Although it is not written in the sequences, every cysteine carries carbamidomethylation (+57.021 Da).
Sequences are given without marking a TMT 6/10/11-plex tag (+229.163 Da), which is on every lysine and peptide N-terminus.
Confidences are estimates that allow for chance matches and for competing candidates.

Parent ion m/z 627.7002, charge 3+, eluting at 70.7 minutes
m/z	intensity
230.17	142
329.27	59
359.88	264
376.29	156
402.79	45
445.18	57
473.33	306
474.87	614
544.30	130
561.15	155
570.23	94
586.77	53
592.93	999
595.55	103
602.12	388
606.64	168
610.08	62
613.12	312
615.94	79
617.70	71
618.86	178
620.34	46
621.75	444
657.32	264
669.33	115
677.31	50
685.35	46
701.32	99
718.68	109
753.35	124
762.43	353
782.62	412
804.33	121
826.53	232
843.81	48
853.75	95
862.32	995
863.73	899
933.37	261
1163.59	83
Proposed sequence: SQVLFETEVSRK, probability 99%
Modified residues: only the fixed ones; Theoretical neutral mass: 1880.0773 Da; Error: +0.8 ppm; Cleavages seen: 8 of 11; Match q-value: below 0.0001; Organism: Mus musculus; Measured neutral mass: 1880.079 Da
Fragment annotation:
m/z 376.29: y1
m/z 474.87: y6^2+
m/z 613.12: y8^2+
m/z 669.33: y9^2+
m/z 782.62: y11^2+
m/z 445.18: b2
m/z 544.30: b3
m/z 657.32: b4
m/z 329.27: b4^2+
m/z 804.33: b5
m/z 933.37: b6
m/z 1163.59: b8
m/z 753.35: b11^2+
m/z 701.32: y4-NH3
m/z 359.88: y4^2+ or y7^3+
m/z 718.68: y10^2+ or y4
m/z 621.75: prec-H2O^3+

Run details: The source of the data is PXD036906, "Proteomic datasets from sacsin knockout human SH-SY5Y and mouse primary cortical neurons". organism=Mus musculus. Enzyme: trypsin. Note that fragmentation was by CID. The fragment scans are low resolution (about ±0.5 m/z).